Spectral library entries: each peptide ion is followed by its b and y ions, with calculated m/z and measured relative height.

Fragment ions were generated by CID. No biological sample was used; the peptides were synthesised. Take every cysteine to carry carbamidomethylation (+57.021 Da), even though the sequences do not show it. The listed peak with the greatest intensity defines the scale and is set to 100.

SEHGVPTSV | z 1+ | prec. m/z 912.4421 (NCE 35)
306.166 (1) <y3>
354.141 (3) <b3>
403.219 (8) <y4>
411.162 (17) <b4>
502.287 (2) <y5>
510.231 (100) <b5>
559.309 (1) <y6>
607.283 (1) <b6>
696.367 (19) <y7>
708.331 (1) <b7>
795.363 (8) <b8>

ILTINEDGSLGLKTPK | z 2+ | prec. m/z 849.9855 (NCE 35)
244.166 (4) <y2>
328.223 (8) <b3>
345.213 (16) <y3>
441.307 (3) <b4>
473.308 (5) <y4>
508.293 (2) <y10^2+>
555.350 (4) <b5>
586.392 (3) <y5>
629.836 (16) <y12^2+>
643.414 (19) <y6>
677.882 (6) <b13^2+>
684.393 (4) <b6>
686.378 (24) <y13^2+>
728.406 (23) <b14^2+>
736.901 (100) <y14^2+>
756.498 (10) <y7>
776.933 (3) <b15^2+>
793.443 (22) <y15^2+>
799.420 (24) <b7>
843.530 (3) <y8>
856.441 (2) <b8>
900.551 (76) <y9>
943.473 (2) <b9>
1015.578 (37) <y10>
1056.557 (2) <b10>
1113.579 (3) <b11>
1144.621 (24) <y11>
1226.663 (5) <b12>
1258.664 (63) <y12>
1354.758 (9) <b13>
1371.748 (10) <y13>
1455.805 (32) <b14>
1472.796 (14) <y14>

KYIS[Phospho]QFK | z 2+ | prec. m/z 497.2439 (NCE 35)
147.113 (13) <y1>
286.628 (2) <b4^2+>
292.166 (18) <b2>
294.181 (20) <y2>
295.123 (5) <y4^2+>
350.657 (4) <b5^2+>
351.665 (7) <y5^2+>
405.250 (48) <b3>
422.240 (26) <y3>
424.191 (14) <b6^2+>
433.196 (18) <y6^2+>
572.248 (5) <b4>
589.238 (58) <y4>
700.307 (9) <b5>
702.322 (23) <y5>
847.375 (29) <b6>
865.386 (100) <y6>

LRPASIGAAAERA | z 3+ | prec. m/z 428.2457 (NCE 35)
246.156 (2) <y2>
259.140 (8) <y5^2+>
270.192 (6) <b2>
294.659 (6) <y6^2+>
319.703 (4) <b6^2+>
323.169 (12) <y7^2+>
348.214 (12) <b7^2+>
367.245 (1) <b3>
375.199 (27) <y3>
379.711 (4) <y8^2+>
383.732 (100) <b8^2+>
419.251 (67) <b9^2+>
438.282 (2) <b4>
446.236 (49) <y4>
454.769 (23) <b10^2+>
507.272 (5) <y11^2+>
517.273 (26) <y5>
519.291 (6) <b11^2+>
525.314 (5) <b5>
588.310 (4) <y6>
597.341 (11) <b12^2+>
638.398 (15) <b6>
645.331 (6) <y7>
695.420 (7) <b7>
758.416 (3) <y8>
766.457 (6) <b8>